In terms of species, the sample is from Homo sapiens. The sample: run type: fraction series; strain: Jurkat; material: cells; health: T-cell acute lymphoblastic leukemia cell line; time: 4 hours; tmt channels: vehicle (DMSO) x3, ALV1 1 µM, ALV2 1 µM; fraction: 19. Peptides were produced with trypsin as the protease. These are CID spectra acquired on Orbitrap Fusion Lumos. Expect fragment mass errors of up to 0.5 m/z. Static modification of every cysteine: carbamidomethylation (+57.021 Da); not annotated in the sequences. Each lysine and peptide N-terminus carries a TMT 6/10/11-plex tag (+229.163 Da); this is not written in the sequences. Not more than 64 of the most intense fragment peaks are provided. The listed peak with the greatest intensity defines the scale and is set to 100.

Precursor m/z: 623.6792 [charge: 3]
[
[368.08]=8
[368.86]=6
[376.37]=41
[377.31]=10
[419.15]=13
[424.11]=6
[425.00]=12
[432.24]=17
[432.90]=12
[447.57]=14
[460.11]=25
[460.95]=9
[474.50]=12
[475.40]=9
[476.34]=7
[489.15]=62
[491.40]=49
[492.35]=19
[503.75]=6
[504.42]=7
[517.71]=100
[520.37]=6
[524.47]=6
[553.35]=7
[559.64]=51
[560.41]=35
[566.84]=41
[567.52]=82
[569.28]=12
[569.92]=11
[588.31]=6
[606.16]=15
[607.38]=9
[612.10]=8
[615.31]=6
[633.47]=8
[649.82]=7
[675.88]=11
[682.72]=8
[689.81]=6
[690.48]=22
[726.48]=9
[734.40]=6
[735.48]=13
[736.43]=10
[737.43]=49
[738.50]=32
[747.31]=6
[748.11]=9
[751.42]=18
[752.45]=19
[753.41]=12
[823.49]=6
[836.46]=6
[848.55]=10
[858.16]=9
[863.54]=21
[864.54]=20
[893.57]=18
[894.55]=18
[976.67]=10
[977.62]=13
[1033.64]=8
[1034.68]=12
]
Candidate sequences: {"TYLQQIGVDMDK": "secure, 98%"}
Mods: only the fixed ones | Formula: C77[13C]8H139N17[15N]2O25S | Mass error: +2.1 ppm | Taxon: Homo sapiens | Residues whose order the peaks leave open: T1-Q4, D9-M10
Labelled peaks: 376.37 (y1), 377.31 (y1 isotope), 447.57 (y6++), 489.15 (b6++), 491.40 (y2), 492.35 (y2 isotope), 503.75 (y7++), 517.71 (b7++), 566.84 (b8++), 735.48 (b4), 737.43 (y4), 836.46 (y5), 863.54 (b5), 893.57 (y6), 976.67 (b6), 1033.64 (b7)